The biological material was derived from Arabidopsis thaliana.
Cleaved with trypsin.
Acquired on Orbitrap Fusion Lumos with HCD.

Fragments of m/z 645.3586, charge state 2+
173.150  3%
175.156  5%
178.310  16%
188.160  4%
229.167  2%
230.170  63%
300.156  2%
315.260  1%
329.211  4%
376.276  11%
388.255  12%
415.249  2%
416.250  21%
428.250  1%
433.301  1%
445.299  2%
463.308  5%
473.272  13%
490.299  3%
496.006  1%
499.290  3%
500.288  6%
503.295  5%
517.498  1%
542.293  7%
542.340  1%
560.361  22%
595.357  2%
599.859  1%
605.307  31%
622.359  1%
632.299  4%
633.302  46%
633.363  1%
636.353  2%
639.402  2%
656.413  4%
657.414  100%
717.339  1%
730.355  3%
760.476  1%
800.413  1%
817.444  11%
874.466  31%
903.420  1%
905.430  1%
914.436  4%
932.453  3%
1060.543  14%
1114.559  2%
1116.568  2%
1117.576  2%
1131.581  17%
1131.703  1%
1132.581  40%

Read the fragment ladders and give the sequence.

Precursor record: m/z 645.3586 | charge 2+ | neutral mass 1288.703 Da.

Series: y; read from: C-terminus; start: water plus a proton (19.018):
y1 376.276: +357.258 = K(+229.16)
y2 463.308: +87.032 = S
y3 560.361: +97.053 = P
y4 657.414: +97.053 = P
y5 817.444: +160.030 = C(+57.02)
y6 874.466: +57.022 = G
Whole peptide (MH+) minus the last y ion: 415.24 = W with the terminal +229.16

b series, N-terminal residue first, counted from a proton (1.007):
b1 416.250: +415.243 = W with the terminal +229.16
b2 473.272: +57.022 = G
b3 633.302: +160.030 = C(+57.02)
b4 730.355: +97.053 = P
b6 914.436: +184.081 = a gap that may be P + S (this step gives no order)
Difference between MH+ less water and the last b ion: 357.26 = K(+229.16)

The peptide that matches is (tmt)-WGC(cam)PPSK(tmt), with a calculated mass of 1288.700 Da.

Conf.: 99%
Peaks accounted for: 230.17: whole tag, 329.21: y4 2+, 376.28: y1, 388.26: a1, 416.25: b1, 445.30: y2-H2O, 463.31: y2, 473.27: b2, 560.36: y3, 605.31: a3, 633.30: b3, 636.35: prec-H2O 2+, 639.40: y4-H2O, 657.41: y4, 730.36: b4, 800.41: y5-NH3, 817.44: y5, 874.47: y6, 914.44: b6